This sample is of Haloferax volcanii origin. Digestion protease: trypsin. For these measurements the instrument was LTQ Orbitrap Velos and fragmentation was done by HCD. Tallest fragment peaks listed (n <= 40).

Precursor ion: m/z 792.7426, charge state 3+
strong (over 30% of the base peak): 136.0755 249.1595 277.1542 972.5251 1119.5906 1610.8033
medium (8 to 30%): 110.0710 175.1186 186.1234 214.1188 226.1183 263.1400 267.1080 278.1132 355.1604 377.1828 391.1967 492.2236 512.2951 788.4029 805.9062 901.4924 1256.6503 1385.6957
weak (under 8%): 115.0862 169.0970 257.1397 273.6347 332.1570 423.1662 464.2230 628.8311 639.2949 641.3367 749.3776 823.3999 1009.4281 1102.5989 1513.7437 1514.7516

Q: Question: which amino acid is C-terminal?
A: Arginine, symbol R.

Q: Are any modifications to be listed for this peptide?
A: Negative.

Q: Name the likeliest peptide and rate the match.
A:
1) IYNVYLPQEHFALFESHLR (prob. 99%)

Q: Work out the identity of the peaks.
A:
110.0710  immonium H
136.0755  immonium Y
175.1186  y1
186.1234  int(NV-CO)
214.1188  int(NV)
226.1183  int(PQ)
249.1595  a2
263.1400  int(VY)
267.1080  int(EH)
277.1542  b2
278.1132  int(YN)
355.1604  int(PQE)
377.1828  int(YNV)
391.1967  b3
512.2951  y4
628.8311  y10 2+
641.3367  y5
788.4029  y6
805.9062  y13 2+
901.4924  y7
972.5251  y8
1119.5906  y9
1256.6503  y10
1385.6957  y11
1513.7437  y12
1514.7516  y12 iso1
1610.8033  y13

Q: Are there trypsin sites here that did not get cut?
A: Count: 0.

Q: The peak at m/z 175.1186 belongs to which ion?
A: For m/z 175.1186, the assignment is y1: the last residue (R), charge 1+.

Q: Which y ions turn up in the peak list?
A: y1, y4, y5, y6, y7, y8, y9, y10, y11, y12 and y13.